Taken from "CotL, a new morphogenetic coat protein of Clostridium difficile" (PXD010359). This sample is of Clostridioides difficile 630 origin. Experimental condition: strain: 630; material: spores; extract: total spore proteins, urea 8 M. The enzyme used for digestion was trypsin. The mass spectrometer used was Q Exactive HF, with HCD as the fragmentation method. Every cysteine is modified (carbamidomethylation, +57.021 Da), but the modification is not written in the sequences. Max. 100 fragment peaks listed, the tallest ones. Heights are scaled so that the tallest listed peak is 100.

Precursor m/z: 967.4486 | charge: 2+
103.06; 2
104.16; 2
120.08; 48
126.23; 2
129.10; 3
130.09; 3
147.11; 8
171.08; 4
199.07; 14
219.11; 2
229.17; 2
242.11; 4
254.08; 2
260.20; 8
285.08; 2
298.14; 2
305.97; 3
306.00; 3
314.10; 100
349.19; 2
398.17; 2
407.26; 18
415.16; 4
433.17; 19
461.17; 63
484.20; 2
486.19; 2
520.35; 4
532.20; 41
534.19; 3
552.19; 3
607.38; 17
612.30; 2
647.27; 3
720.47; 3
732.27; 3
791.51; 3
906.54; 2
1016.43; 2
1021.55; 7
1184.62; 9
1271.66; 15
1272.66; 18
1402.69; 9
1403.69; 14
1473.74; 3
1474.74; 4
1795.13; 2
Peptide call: [Delta:H(2)C(2)]-DGDFAMSYDDALSIFLK - 90%
Modified residues: an acetaldehyde adduct on the N-terminus
Calculated monoisotopic mass: 1932.8815 Da
Mass error: +0.6 ppm
Matched intensity: 90%
Bond coverage: 15 of 16
Taxon: Clostridioides difficile
Assignments: 147.11: y1 +K, 260.20: y2 +L, 407.26: y3 +F, 520.35: y4 +I, 607.38: y5 +S, 720.47: y6 +L, 791.51: y7 +A, 906.54: y8 +D, 1021.55: y9 +D, 1184.62: y10 +Y, 1271.66: y11 +S, 1402.69: y12 +M, 1473.74: y13 +A, 199.07: b2 +[Delta:H(2)C(2)]-DG, 314.10: b3 +D, 461.17: b4 +F, 532.20: b5 +A, 129.10: y1-H2O, 130.09: y1-NH3, 732.27: b7-H2O, 171.08: a2, 433.17: a4, 219.11: int FA, 120.08: Imm-F, 1272.66: y11 isotope, 1403.69: y12 isotope, 1474.74: y13 isotope